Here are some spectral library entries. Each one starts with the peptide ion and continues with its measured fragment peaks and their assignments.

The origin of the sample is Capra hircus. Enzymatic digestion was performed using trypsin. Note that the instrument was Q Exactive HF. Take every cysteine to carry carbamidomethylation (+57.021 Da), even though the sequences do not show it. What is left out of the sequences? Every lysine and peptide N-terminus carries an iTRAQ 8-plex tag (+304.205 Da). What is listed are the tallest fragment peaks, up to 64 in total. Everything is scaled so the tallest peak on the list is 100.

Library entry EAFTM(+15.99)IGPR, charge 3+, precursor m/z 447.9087
102.05,10 <Imm-E>
110.07,4
111.09,3
112.09,3 <Imm-R-NH3>
127.09,6 <GP-CO internal>
139.09,4
141.09,3
145.10,5
147.11,6
149.12,4
151.06,3
153.11,42
155.08,4 <GP internal>
157.10,4
158.09,6 <y1-NH3>
159.10,3
167.08,6
169.13,3
175.12,20 <y1>
186.09,4
191.12,4
201.18,5
203.18,3
212.14,3
214.05,4
215.11,4
219.19,4
226.63,3
231.11,5
249.09,5 <TM(+15.99) internal>
255.15,17 <y2-NH3>
263.16,3
272.17,9 <y2>
305.21,5 <intact tag>
312.17,23 <y3-NH3>
329.19,44 <y3>
395.72,5
406.26,9 <a1>
425.25,7 <y4-NH3>
433.25,4
434.25,100 <b1>
442.28,43 <y4>
452.26,10
477.29,12 <a2>
487.28,5 <b2-H2O>
498.29,5
504.29,3
505.29,65 <b2>
508.29,6
525.31,29 <y5-CH4SO>
582.33,5
589.31,7 <y5>
608.35,5
624.36,10 <a3>
626.36,31 <y6-CH4SO>
636.35,4
652.36,14 <b3>
690.36,7 <y6>
709.38,3
735.39,11 <b4-H2O>
753.40,3 <b4>
755.42,3
773.43,5 <y7-CH4SO>
844.47,4 <y8-CH4SO>
Estimated confidence: very strong

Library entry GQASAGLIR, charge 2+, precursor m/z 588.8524
101.07,7 <Imm-Q>
110.07,42
112.09,9 <Imm-R-NH3>
136.08,9
139.09,12
141.09,10
143.11,5
145.10,15
147.11,24
149.12,11
153.11,14
156.12,5
157.10,8
158.09,10 <y1-NH3>
159.10,18
160.09,6
163.11,11
165.12,10
175.12,64 <y1>
186.09,6
201.18,48
203.18,36
205.19,18
212.10,6
219.19,20
221.19,10
223.20,8
227.42,8
231.13,5
265.93,6
271.18,12 <y2-NH3>
274.19,5
305.21,10
323.22,12
329.18,8
362.23,19 <b1>
376.24,7
392.25,5
398.17,6
451.32,10
458.31,8 <y4>
490.29,14 <b2>
529.35,11 <y5>
561.33,9 <b3>
616.38,12 <y6>
687.41,13 <y7>
776.41,31 <b6>
798.45,5 <y8-NH3>
815.47,12 <y8>
837.46,5
854.49,7
855.47,10
861.50,7
872.49,100
886.47,5
889.51,8 <b7>
956.52,10
958.51,9
1013.58,7
1028.59,18
1030.59,32
1034.60,24
1036.61,7
1111.57,5
Estimated confidence: very strong

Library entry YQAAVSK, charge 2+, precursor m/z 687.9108
106.48,24
110.07,33
125.65,23
136.08,45 <Imm-Y>
139.09,27
141.09,30
143.11,29
145.10,36
147.11,41
157.10,28
159.10,27
171.32,27
171.37,27
171.42,24
181.45,21
201.18,100
203.18,78
205.19,46
219.19,37
221.20,26
223.20,35
227.41,32
227.43,38
305.21,41 <intact tag>
362.23,35
423.58,25
440.27,31 <a1>
451.32,39 <y1>
468.27,96 <b1>
505.97,22
520.22,34
525.09,22
538.35,52 <y2>
596.33,82 <b2>
667.36,48 <b3>
738.41,67 <b4>
Estimated confidence: very strong